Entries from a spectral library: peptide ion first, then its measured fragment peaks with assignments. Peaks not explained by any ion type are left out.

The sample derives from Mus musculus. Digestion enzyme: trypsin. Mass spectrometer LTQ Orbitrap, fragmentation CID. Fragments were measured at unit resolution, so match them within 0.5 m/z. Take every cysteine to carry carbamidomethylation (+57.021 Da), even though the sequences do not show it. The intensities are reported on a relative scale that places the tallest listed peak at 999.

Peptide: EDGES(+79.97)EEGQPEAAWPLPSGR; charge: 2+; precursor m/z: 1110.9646
• 1180.45:999 = y11
• 1062.09:972 = precursor-H3PO4++
• 626.43:675 = y6
• 1181.57:610 = y11 M+1
• 812.45:584 = y7
• 943.24:521 = b9-H3PO4
• 1497.42:300 = b14-H3PO4
• 1041.30:280 = b9
• 883.54:267 = y8
• 944.25:192 = b9-H3PO4 M+1
• 416.21:159 = y4
• 813.43:154 = y7 M+1
• 1013.16:115 = a9
• 1381.57:99 = a13
• 1311.52:97 = b13-H3PO4
• 758.05:97 = b7-H3PO4
• 627.46:87 = y6 M+1
• 1240.64:67 = b12-H3PO4
• 542.35:65 = y10++
• 1494.58:65 = y14
• 1577.44:60 = b14-H2O
• 1046.54:58 = y19++
Match confidence: 0.99

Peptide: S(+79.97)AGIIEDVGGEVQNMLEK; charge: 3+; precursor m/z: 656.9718
• 624.41:999 = precursor-H3PO4+++
• 762.43:559 = y6
• 791.09:539 = b15++
• 767.54:459 = b8-H3PO4
• 781.04:446 = y14++
• 724.37:443 = y13++
• 552.57:208 = y10++
• 522.20:186 = b5
• 911.98:183 = b17++
• 409.03:182 = b4
• 847.79:181 = b16++
• 431.24:178 = y7++
• 604.20:168 = b12++
• 668.37:136 = b13++ or b7-H3PO4
• 520.14:103 = y4
• 861.43:100 = y7
• 258.14:92 = y2-H2O
• 862.78:87 = b17-H3PO4++
• 311.21:83 = b4-H3PO4
• 798.50:80 = b16-H3PO4++
• 745.33:78 = y6-NH3
• 1010.32:73 = b11-H3PO4
• 461.74:70 = b9++
• 276.19:63 = y2
• 763.30:56 = y6 M+1
• 768.47:55 = b8-H3PO4 M+1
Match confidence: 0.99